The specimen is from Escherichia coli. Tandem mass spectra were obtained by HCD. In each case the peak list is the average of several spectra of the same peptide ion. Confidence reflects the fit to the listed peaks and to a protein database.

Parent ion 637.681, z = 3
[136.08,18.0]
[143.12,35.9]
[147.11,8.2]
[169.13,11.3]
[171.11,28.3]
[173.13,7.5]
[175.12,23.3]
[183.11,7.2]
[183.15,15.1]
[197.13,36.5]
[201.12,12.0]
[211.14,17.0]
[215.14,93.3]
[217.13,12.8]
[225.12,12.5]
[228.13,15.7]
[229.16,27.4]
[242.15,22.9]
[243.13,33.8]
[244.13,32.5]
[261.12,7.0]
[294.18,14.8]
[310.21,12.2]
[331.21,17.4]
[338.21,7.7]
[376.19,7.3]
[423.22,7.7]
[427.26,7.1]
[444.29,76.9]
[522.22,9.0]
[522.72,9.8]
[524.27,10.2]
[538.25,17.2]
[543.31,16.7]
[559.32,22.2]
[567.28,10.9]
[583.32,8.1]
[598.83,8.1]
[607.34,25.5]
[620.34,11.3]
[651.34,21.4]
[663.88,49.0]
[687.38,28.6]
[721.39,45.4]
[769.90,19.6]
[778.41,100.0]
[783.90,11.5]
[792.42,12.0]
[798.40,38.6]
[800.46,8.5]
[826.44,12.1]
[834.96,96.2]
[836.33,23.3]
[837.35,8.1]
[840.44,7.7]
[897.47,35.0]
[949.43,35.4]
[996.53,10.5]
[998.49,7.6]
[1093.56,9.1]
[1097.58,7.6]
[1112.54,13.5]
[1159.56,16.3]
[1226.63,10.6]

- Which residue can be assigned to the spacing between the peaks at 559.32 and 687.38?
  The two peaks differ by 128.06; this matches glutamine (Q), residue mass 128.06.

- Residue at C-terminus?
  R, arginine.

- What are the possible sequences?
  ELLNDLQRELQDIGVR [0.99]

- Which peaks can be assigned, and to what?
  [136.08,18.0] [unassigned]
[143.12,35.9] [IG-CO internal]
[147.11,8.2] [unassigned]
[169.13,11.3] [unassigned]
[171.11,28.3] [IG internal]
[173.13,7.5] [unassigned]
[175.12,23.3] [y1]
[183.11,7.2] [unassigned]
[183.15,15.1] [unassigned]
[197.13,36.5] [unassigned]
[201.12,12.0] [unassigned]
[211.14,17.0] [unassigned]
[215.14,93.3] [a2]
[217.13,12.8] [unassigned]
[225.12,12.5] [b2-H2O]
[228.13,15.7] [LN internal]
[229.16,27.4] [unassigned]
[242.15,22.9] [LQ internal]
[243.13,33.8] [b2]
[244.13,32.5] [unassigned]
[261.12,7.0] [unassigned]
[294.18,14.8] [unassigned]
[310.21,12.2] [unassigned]
[331.21,17.4] [y3]
[338.21,7.7] [b3-H2O]
[376.19,7.3] [unassigned]
[423.22,7.7] [unassigned]
[427.26,7.1] [unassigned]
[444.29,76.9] [y4]
[522.22,9.0] [unassigned]
[522.72,9.8] [unassigned]
[524.27,10.2] [unassigned]
[538.25,17.2] [unassigned]
[543.31,16.7] [y9++]
[559.32,22.2] [y5]
[567.28,10.9] [b5-H2O]
[583.32,8.1] [unassigned]
[598.83,8.1] [y10-NH3++]
[607.34,25.5] [y10++]
[620.34,11.3] [unassigned]
[651.34,21.4] [unassigned]
[663.88,49.0] [y11++]
[687.38,28.6] [y6]
[721.39,45.4] [y12++]
[769.90,19.6] [y13-NH3++]
[778.41,100.0] [y13++]
[783.90,11.5] [unassigned]
[792.42,12.0] [unassigned]
[798.40,38.6] [unassigned]
[800.46,8.5] [unassigned]
[826.44,12.1] [unassigned]
[834.96,96.2] [y14++]
[836.33,23.3] [unassigned]
[837.35,8.1] [unassigned]
[840.44,7.7] [unassigned]
[897.47,35.0] [unassigned]
[949.43,35.4] [unassigned]
[996.53,10.5] [unassigned]
[998.49,7.6] [unassigned]
[1093.56,9.1] [b9-H2O]
[1097.58,7.6] [unassigned]
[1112.54,13.5] [unassigned]
[1159.56,16.3] [unassigned]
[1226.63,10.6] [unassigned]

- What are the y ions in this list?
  y1, y3, y4, y5, y6, y9, y10, y11, y12, y13 and y14.

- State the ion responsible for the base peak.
  m/z 778.41 is assigned as y13++, that is, the last 13 residues (NDLQRELQDIGVR), charge 2+.